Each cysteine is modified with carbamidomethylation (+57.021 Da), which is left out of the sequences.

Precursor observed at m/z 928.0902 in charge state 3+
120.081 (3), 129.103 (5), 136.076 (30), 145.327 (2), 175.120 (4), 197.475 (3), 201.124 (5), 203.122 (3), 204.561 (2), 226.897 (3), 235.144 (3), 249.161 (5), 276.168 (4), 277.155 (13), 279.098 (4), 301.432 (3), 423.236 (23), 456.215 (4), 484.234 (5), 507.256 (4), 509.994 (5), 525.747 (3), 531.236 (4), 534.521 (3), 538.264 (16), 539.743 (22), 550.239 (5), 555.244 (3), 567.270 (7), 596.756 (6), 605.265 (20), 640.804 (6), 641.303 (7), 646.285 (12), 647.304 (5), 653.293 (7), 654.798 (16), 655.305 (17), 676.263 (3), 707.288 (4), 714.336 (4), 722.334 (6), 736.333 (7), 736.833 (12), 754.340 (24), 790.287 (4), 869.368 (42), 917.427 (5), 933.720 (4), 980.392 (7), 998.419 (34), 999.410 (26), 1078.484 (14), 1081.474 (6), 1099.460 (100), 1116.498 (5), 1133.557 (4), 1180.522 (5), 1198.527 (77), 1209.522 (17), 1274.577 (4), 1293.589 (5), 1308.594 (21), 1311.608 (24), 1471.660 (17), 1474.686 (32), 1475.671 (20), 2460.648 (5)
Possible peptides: {"YDIKNNSDQMVYIVTEDTDDFTR": "99%"}
Modifications: none
Formula: C119H180N30O45S
Precursor error: +1.7 ppm
Matched intensity: 79%
Bonds covered: 15 of 22
Protein match: Phospholipid scramblase 4 (PLSCR4, Q9NRQ2)
Species: Homo sapiens
Precursor neutral mass: 2781.249 Da
Order taken from the database: Y1-D2, I3-Q9
Matched peaks: 120.081 imm(F); 136.076 imm(Y); 175.120 y1; 201.124 internal VT; 249.161 internal YI-CO; 276.168 y2; 277.155 internal YI; 279.098 b2; 423.236 y3; 531.236 b9-NH3++; 538.264 y4; 539.743 b9++; 596.756 b10-NH3++; 605.265 b10++; 646.285 b11-NH3++; 647.304 y11-H2O++; 653.293 y5; 654.798 b11++; 655.305 b11++ isotope; 736.333 b12++; 736.833 b12++ isotope; 754.340 y6; 869.368 y7; 980.392 y8-H2O; 998.419 y8; 1078.484 b9; 1099.460 y9; 1180.522 b20++; 1198.527 y10; 1209.522 b10; 1293.589 y11-H2O; 1308.594 b11; 1311.608 y11; 1471.660 b12; 1474.686 y12

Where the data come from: Sample source (organism): Homo sapiens. Peptides were generated by digestion with trypsin. Note that fragmentation was by HCD.